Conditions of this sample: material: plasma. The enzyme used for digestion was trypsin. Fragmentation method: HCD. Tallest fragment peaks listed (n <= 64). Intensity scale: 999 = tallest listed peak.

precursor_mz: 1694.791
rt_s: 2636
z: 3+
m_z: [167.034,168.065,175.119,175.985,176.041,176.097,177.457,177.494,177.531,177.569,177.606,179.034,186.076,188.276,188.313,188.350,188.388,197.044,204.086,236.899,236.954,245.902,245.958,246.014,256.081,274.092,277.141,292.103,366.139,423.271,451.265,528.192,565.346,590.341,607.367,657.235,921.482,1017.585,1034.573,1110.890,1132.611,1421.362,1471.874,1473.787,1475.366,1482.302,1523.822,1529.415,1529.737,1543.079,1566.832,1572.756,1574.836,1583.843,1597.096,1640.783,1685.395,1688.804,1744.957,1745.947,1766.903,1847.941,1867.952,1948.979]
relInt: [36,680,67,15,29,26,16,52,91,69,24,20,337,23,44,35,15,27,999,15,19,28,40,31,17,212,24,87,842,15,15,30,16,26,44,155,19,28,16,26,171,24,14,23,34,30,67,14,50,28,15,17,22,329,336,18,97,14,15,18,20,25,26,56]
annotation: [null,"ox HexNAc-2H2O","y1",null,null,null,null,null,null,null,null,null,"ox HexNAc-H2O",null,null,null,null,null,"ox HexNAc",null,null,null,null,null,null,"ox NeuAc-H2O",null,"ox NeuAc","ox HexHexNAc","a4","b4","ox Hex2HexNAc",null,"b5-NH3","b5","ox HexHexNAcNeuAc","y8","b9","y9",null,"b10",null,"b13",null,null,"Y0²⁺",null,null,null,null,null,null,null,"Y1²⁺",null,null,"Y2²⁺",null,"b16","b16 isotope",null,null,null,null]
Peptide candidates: {"LSLHRPALEDLLLGSEAN[+2116.7564]LTC[+57.0215]TLTGLR with an M+2 precursor": "90%"}
Modifications: an N-glycan of composition HexNAc5Hex5NeuAc1 on N18 and carbamidomethylation on C21; Monoisotopic mass: 5079.3474 Da; Backbone bonds with an ion: 9 of 26; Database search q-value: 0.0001; Neutral mass: 5081.351 Da (M+2 peak); Order not shown by the fragments: L1-H4, P6-E9, G14-E16, A17-N18, T20-L26